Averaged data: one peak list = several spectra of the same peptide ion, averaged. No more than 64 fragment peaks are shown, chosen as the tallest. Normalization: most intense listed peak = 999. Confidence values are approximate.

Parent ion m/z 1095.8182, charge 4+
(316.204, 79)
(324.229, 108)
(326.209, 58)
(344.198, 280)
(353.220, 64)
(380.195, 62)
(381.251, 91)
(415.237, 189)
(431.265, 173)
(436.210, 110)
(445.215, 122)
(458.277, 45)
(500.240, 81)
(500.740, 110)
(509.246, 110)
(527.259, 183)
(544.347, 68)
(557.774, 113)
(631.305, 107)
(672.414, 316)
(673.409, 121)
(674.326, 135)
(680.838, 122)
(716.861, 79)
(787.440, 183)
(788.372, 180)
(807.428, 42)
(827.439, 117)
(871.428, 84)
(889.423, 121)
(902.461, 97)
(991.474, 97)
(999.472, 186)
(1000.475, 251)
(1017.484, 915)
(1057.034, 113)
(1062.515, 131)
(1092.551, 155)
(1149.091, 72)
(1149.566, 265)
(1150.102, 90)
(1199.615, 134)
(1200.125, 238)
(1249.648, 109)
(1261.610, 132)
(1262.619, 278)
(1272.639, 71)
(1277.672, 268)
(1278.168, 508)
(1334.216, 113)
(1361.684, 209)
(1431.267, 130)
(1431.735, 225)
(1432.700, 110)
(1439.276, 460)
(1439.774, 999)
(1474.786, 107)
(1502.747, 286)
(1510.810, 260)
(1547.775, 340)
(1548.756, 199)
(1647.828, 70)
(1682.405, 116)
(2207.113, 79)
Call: HLEFFNTQPFVAAPILGVTLALEEQRAN[Deamidated]GAEIDDGAINGIK
Estimated confidence: 99%
Modifications: deamidation on N28
Monoisotopic mass: 4379.2438 Da
Share of listed intensity explained: 68%
Organism: Escherichia coli
Order not shown by the fragments: H1-E3, P14-L16, T19-N28, G29-I32, G35-A36, N38-K41
Annotated peaks: 1439.774 (y28++); 1017.484 (b8); 1278.168 (y25++); 672.414 (y7); 1502.747 (b13); 344.198 (int PFV); 1510.810 (y30++); 1000.475 (b8-NH3); 1200.125 (y23++); 1431.735 (b12); 415.237 (int PFVA); 999.472 (b8-H2O); 787.440 (y8); 527.259 (b4); 788.372 (b6); 431.265 (y4); 674.326 (b5); 1261.610 (b10); 1431.267 (y28-NH3++); 445.215 (b7++); 680.838 (b11++); 889.423 (b7); 673.409 (y7 13C); 1682.405 (y33++); 557.774 (b9++); 509.246 (b8++); 436.210 (b7-H2O++); 500.740 (b8-NH3++); 1249.648 (y24++); 324.229 (int PIL); 631.305 (b10++); 902.461 (y9); 381.251 (int PILG); 871.428 (b7-H2O); 500.240 (b8-H2O++); 1272.639 (y13); 544.347 (y5); 353.220 (int AAPI); 380.195 (b3)

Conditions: Sampled organism(s): Escherichia coli. Method used for fragmentation: HCD.